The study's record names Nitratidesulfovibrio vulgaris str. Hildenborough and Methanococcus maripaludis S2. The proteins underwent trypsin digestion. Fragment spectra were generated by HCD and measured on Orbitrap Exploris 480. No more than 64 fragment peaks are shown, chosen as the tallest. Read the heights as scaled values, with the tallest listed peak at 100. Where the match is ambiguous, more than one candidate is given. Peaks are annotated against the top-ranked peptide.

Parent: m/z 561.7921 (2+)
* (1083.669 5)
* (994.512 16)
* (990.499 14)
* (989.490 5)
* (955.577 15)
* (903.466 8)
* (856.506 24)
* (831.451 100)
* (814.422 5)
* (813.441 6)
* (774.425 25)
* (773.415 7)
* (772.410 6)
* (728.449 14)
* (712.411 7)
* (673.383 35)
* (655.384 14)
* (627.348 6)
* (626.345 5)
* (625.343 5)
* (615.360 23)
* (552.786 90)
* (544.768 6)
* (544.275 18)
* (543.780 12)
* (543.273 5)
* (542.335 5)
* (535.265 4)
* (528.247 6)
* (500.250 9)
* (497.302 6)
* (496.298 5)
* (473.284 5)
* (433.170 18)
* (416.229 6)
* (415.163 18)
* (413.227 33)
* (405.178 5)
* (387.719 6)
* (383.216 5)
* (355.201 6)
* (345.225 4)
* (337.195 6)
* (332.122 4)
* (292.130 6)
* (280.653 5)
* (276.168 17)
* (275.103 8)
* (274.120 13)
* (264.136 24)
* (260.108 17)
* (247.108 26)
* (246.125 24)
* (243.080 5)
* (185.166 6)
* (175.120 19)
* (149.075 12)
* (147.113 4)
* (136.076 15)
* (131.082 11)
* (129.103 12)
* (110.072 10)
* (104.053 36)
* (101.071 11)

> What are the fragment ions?
175.120,y1
276.168,y2
413.227,y3
280.653,y4++
673.383,y5
337.195,y5++
774.425,y6
387.719,y6++
831.451,y7
416.229,y7++
994.512,y8
292.130,b2
543.273,y4-NH3
813.441,y7-H2O
814.422,y7-NH3
274.120,b2-H2O
275.103,b2-NH3
332.122,b3-NH3
433.170,b4-NH3
101.071,a1
264.136,a2
552.786,precursor-H2O++
110.072,Imm-H
136.076,Imm-Y

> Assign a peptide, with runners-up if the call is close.
QYGTIFHTR
Confidence: 99%
Other contenders: none
Likely also present: MSEFEIHAR [z=2] - y3 383.216, y4 496.298, y5 625.343, y6 772.410